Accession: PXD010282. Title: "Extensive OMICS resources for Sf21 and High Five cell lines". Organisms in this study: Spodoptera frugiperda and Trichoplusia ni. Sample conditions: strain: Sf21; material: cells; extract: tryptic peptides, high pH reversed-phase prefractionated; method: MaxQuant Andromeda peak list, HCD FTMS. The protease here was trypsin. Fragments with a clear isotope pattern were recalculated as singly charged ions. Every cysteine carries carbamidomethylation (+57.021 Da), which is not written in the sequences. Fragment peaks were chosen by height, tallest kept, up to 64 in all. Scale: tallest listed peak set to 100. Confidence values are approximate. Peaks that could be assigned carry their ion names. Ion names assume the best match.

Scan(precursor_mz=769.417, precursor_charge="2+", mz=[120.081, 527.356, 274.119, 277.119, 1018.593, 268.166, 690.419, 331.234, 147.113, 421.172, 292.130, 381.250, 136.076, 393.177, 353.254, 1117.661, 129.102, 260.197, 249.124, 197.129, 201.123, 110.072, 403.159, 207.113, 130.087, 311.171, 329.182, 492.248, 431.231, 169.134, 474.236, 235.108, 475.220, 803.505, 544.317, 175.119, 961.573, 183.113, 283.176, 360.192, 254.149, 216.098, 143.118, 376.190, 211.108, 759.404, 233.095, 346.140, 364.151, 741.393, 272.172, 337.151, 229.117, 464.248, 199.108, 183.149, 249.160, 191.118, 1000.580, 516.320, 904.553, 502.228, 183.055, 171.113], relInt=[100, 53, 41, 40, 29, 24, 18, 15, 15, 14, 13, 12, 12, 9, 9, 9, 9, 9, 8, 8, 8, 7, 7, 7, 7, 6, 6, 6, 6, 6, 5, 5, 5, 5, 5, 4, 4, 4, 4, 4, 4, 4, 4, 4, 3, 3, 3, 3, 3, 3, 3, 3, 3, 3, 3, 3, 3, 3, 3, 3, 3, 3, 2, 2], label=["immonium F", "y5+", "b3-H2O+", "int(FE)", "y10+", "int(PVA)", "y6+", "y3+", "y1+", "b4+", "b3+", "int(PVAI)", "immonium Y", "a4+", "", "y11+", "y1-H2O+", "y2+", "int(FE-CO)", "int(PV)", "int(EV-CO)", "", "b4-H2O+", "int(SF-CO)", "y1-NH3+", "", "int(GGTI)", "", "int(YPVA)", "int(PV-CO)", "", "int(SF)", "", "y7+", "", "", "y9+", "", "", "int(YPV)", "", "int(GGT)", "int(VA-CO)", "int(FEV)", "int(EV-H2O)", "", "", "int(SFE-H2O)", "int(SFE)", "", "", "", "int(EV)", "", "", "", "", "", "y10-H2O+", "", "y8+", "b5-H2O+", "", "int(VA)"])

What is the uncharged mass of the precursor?
In daltons, 1536.819, from (m/z − 1.00728) × 2.

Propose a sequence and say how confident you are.
GSFEVGGTIYPVAIK
Est. probability: 0.99
Also possible: none in contention